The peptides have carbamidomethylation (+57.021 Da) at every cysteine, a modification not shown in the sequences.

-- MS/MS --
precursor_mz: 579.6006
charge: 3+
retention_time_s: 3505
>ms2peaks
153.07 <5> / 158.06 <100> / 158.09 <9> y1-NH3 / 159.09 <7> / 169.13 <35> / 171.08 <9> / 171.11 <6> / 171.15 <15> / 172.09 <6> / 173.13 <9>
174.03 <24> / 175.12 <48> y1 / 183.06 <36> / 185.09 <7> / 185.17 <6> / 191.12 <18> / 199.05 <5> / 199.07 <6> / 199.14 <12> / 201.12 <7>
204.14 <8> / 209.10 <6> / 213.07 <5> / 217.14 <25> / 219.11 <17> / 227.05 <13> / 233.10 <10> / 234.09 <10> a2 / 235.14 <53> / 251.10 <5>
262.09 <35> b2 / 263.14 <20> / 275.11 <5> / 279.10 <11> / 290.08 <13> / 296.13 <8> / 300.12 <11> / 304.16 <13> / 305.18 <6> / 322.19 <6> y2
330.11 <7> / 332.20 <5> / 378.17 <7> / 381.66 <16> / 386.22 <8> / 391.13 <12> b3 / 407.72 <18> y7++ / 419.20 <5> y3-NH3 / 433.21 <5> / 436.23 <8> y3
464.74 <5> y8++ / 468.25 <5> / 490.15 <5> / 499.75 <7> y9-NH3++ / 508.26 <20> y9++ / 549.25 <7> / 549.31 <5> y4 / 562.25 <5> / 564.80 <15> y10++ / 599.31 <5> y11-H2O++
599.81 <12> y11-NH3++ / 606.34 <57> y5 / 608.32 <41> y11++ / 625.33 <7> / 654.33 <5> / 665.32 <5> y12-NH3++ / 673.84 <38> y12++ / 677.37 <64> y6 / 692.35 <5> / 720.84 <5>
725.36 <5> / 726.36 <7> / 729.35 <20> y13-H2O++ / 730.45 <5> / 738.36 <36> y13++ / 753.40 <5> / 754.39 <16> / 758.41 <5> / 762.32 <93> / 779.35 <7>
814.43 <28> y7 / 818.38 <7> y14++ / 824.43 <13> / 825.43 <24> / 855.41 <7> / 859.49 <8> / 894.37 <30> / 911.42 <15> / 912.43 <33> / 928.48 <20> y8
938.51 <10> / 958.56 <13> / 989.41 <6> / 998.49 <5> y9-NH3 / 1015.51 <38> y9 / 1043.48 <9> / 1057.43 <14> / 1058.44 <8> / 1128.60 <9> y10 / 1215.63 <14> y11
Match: TCEMSLSNHAGINFR
Chance of being right: 0.99
Close rivals: none close
Molecular formula: C71H113N23O24S2
Share of listed intensity explained: 38%
Bonds covered: 14 of 14
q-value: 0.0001
Order taken from the database: none

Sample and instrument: Sample source (organism): Chlamydomonas reinhardtii. Protease: trypsin. The spectra were recorded on Orbitrap Exploris 480.